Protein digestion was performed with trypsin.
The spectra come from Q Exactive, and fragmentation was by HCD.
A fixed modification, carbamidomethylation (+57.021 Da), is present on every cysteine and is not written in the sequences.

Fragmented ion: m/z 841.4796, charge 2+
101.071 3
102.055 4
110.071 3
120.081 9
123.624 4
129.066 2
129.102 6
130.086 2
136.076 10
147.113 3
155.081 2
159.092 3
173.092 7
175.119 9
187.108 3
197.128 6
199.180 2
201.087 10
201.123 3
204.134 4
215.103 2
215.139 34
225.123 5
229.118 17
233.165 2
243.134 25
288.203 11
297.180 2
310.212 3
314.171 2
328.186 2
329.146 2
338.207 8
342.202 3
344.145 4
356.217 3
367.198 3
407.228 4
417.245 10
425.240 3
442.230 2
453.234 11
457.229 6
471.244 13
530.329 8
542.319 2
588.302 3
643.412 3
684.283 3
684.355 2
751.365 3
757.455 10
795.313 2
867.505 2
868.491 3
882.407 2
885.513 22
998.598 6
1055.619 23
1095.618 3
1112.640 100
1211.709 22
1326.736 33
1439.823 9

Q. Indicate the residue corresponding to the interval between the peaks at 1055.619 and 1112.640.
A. Difference 57.021, in line with glycine (G) (residue mass 57.021).

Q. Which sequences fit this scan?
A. EIIDVGGIQNLIELR (99%)

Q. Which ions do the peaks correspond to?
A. [(101.071, "immonium Q"), (102.055, "a1"), (175.119, "y1"), (187.108, "int DV-CO"), (201.123, "int ID-CO"), (215.103, "int DV"), (215.139, "a2"), (225.123, "b2-H2O"), (229.118, "int ID"), (243.134, "b2"), (288.203, "y2"), (328.186, "int IDV"), (329.146, "int DVGG"), (338.207, "b3-H2O"), (342.202, "int IID"), (356.217, "b3"), (417.245, "y3"), (453.234, "b4-H2O"), (471.244, "b4"), (530.329, "y4"), (643.412, "y5"), (684.355, "b7"), (757.455, "y6"), (867.505, "y7-H2O"), (868.491, "y7-NH3"), (885.513, "y7"), (998.598, "y8"), (1055.619, "y9"), (1095.618, "y10-NH3"), (1112.640, "y10"), (1211.709, "y11"), (1326.736, "y12"), (1439.823, "y13")]

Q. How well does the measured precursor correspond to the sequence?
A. Using the theoretical m/z of 841.4778, one obtains an error of +2.1 ppm.